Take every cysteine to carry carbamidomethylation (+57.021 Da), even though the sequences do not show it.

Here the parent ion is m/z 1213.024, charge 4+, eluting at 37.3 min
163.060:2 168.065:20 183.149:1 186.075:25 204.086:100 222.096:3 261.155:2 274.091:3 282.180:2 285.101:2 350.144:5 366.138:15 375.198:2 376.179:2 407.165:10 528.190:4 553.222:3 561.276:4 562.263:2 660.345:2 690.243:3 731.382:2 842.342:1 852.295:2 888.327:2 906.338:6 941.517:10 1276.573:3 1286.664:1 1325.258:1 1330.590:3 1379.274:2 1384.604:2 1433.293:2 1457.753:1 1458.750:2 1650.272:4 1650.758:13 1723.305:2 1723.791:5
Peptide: unidentified
Neutral mass: 4848.067 Da

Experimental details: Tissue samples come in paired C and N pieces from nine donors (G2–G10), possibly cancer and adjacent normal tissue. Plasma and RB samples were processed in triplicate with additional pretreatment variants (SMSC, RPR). Protease: trypsin. The fragments were produced by HCD.